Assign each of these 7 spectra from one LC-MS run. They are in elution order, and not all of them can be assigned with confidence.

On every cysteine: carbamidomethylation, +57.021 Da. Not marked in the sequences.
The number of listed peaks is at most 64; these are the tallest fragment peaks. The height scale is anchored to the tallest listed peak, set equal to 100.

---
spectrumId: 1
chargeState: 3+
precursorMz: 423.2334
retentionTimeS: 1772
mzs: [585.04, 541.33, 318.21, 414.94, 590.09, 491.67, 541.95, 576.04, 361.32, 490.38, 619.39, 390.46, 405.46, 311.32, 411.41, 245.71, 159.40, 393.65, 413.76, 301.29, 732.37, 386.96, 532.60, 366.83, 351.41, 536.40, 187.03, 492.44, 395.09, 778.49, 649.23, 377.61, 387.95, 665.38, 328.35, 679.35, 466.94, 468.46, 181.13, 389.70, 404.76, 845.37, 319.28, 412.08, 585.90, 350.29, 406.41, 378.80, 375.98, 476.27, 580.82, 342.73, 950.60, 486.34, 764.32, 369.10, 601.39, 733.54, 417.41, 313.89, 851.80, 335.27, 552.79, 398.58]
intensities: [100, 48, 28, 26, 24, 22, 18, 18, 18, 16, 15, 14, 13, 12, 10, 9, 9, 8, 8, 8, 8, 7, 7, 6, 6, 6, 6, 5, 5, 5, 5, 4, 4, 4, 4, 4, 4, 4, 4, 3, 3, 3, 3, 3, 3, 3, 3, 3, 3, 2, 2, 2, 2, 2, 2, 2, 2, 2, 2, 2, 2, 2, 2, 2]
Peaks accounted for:
y1	181.13
y2	318.21
y4	490.38
y4++	245.71
y5	619.39
y6	732.37
y6++	366.83
y7	845.37
y8++	491.67
y9++	541.33
y9+++	361.32
y10++	585.04
b2	187.03
b5	536.40
b7	778.49
b9	950.60
y10-H2O++	576.04
y6 M+1	733.54
Likeliest peptide: VSVHIIEGDHR(+6.02)
P(correct): 0.99
Mods: a heavy SILAC label on R11

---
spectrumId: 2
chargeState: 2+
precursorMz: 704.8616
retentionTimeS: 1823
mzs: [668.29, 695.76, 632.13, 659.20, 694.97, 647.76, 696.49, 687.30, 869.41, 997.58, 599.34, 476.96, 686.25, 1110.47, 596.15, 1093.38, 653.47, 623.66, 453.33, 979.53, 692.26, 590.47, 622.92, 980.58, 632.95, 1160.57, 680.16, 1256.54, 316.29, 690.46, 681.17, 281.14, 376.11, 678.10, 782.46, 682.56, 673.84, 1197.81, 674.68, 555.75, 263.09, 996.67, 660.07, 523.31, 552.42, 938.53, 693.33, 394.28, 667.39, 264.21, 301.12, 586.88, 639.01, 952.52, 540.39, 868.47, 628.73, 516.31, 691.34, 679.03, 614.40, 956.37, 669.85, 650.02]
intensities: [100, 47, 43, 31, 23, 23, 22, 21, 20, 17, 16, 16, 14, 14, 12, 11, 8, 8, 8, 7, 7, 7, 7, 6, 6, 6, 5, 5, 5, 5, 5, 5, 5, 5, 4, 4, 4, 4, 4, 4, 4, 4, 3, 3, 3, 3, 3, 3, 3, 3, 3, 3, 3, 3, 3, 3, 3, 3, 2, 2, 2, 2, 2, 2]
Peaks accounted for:
y2	316.29
y3	453.33
y4	552.42
y5	653.47
y6	782.46
y7	869.41
y8	997.58
y9	1110.47
y11++	647.76
b5	540.39
b9	956.37
b10	1093.38
b11	1256.54
y8-H2O	979.53
b3-H2O	281.14
b4-H2O	394.28
b5-NH3	523.31
b9-H2O	938.53
y10++ or a6	599.34
prec-H2O++	695.76
Likeliest peptide: NPSLQSETVHYK(+6.02)
P(correct): 0.99
Mods: a heavy SILAC label on K12

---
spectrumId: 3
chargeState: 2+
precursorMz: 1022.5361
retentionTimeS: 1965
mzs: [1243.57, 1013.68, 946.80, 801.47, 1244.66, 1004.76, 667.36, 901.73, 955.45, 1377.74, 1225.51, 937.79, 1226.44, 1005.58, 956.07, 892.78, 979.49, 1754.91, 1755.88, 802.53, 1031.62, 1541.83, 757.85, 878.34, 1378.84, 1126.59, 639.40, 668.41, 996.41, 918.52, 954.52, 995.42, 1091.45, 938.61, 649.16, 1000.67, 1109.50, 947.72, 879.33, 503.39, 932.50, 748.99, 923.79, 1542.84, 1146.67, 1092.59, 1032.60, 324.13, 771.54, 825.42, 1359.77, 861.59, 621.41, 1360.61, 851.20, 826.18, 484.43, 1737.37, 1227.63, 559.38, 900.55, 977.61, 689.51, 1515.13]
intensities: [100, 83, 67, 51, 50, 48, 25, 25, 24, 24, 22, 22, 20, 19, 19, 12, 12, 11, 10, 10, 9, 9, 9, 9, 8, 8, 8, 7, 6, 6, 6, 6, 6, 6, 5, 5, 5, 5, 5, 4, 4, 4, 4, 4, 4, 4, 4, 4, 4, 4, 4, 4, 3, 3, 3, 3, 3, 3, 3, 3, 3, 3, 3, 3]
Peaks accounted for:
y4	503.39
y7	861.59
y8	918.52
y9	1031.62
y10	1146.67
y11	1243.57
y12	1377.74
y12++	689.51
y13++	757.85
y14++	851.20
y15++	901.73
b5	667.36
b6	801.47
b9	1126.59
b13	1541.83
b15	1754.91
b16++	946.80
y8-H2O	900.55
y12-H2O	1359.77
y13-H2O++	748.99
y15-H2O++	892.78
b8-H2O	995.42
a5	639.40
prec-H2O++	1013.68
b5 M+1	668.41
b6 M+1	802.53
y9 M+1	1032.60
y11 M+1	1244.66
y12-H2O M+1	1360.61
y12 M+1	1378.84
b13 M+1	1542.84
b15 M+1	1755.88
Likeliest peptide: IETWHK(+6.02)PDLGTQENVHK(+6.02)
P(correct): 0.99
Mods: a heavy SILAC label on K6 and a heavy SILAC label on K17

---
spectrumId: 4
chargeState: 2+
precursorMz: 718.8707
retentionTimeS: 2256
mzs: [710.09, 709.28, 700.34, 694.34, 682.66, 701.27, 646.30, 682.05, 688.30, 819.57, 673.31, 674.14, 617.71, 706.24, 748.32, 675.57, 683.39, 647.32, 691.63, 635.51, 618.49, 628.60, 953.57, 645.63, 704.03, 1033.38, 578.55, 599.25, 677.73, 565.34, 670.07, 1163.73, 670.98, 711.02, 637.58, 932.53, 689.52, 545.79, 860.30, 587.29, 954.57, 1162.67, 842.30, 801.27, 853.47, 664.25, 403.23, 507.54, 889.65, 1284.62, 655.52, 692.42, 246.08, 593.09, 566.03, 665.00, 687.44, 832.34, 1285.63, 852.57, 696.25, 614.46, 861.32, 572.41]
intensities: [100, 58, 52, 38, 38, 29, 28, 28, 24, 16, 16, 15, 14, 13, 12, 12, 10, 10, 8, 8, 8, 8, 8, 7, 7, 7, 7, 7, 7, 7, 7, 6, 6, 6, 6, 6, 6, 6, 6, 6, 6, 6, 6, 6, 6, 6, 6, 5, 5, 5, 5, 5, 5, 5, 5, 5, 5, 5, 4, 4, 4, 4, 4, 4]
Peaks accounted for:
y7	852.57
y8	953.57
y9++	545.79
y11++	617.71
b8	860.30
b12	1284.62
y6-H2O	687.44
y6-NH3	688.30
b8-H2O	842.30
a8	832.34
prec-H2O++	710.09
b8 M+1	861.32
y8 M+1	954.57
b12 M+1	1285.63
Likeliest peptide: MASGHTFQPDLVK(+6.02)
P(correct): 0.70

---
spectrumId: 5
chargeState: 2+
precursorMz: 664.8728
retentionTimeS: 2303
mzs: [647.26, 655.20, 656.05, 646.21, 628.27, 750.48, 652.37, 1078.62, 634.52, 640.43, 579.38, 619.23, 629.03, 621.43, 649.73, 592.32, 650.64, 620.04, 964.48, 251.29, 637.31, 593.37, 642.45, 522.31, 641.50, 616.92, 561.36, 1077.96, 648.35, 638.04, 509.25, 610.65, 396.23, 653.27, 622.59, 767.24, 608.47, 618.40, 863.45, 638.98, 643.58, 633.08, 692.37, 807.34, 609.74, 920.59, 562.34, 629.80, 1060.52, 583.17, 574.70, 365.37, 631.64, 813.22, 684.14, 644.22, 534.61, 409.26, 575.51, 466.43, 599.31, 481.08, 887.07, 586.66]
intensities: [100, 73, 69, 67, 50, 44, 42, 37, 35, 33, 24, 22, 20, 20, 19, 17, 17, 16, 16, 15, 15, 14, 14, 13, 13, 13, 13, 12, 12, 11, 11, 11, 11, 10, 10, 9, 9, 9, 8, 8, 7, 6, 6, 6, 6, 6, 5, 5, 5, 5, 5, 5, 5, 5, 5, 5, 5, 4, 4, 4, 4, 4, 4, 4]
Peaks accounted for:
y3	409.26
y4	522.31
y5	637.31
y6	750.48
y7	863.45
y8	964.48
y9	1078.62
y10++	608.47
b2	251.29
b5	579.38
b6	692.37
b7	807.34
b8	920.59
y9-H2O	1060.52
y10-H2O++	599.31
b5-H2O	561.36
Likeliest peptide: LHNTIIDINNR(+6.02)
P(correct): 0.99
Mods: a heavy SILAC label on R11

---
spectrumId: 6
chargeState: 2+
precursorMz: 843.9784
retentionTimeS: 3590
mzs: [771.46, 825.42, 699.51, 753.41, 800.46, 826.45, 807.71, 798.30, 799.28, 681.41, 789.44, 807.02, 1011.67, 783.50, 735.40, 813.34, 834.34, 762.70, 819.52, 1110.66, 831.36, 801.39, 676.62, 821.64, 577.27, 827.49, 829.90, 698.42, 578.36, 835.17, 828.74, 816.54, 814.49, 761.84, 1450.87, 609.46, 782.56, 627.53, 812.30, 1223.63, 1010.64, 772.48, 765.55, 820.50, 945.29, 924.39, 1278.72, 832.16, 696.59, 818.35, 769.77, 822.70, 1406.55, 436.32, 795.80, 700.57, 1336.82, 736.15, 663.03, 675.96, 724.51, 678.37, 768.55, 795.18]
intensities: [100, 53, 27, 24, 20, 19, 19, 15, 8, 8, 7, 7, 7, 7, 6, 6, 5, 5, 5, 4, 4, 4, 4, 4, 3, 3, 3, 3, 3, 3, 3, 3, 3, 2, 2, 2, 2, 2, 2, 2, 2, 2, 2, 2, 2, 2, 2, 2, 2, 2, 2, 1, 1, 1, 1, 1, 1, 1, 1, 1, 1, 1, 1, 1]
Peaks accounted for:
y6	609.46
y10	1011.67
y11	1110.66
y12	1223.63
y14	1450.87
b5	577.27
b6	676.62
y8-H2O	819.52
a7	735.40
Likeliest peptide: VHNLLVSSLDTVQAGK(+6.02)
P(correct): 0.90
Mods: a heavy SILAC label on K16

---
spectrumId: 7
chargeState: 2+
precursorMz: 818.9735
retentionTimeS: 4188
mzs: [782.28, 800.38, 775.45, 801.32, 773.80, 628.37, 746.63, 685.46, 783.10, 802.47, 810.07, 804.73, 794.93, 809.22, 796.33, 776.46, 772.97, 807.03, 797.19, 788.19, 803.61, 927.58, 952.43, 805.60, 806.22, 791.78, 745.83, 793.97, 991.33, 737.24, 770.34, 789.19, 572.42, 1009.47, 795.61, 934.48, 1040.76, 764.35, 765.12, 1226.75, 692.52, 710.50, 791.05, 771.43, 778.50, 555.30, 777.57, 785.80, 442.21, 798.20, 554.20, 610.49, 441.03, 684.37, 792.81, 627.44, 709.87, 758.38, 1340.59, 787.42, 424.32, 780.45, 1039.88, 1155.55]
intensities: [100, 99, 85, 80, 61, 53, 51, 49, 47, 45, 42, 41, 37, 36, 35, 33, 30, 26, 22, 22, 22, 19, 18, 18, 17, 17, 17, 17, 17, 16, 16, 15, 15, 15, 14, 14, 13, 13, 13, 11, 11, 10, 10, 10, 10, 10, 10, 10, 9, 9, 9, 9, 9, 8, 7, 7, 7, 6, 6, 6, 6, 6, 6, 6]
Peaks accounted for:
y6	628.37
y7	685.46
y9	927.58
y10	1040.76
y12	1226.75
b7	710.50
b9	952.43
b10	1009.47
b13	1340.59
b7-H2O	692.52
b9-H2O	934.48
prec-H2O++	810.07
Likeliest peptide: TPLVSVLLEGPPHSGK(+6.02)
P(correct): 0.55

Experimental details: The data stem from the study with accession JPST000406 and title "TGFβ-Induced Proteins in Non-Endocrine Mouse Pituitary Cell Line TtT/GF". Sample from Mus musculus. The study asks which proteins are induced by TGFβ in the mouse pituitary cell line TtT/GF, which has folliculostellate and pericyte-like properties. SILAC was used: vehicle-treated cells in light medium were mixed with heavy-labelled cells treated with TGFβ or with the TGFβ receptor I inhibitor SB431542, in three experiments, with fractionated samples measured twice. Digestion of the proteins employed trypsin. The mass spectrometer used for acquisition was LTQ Orbitrap. Low-resolution MS/MS; allow 0.5 m/z on fragment masses.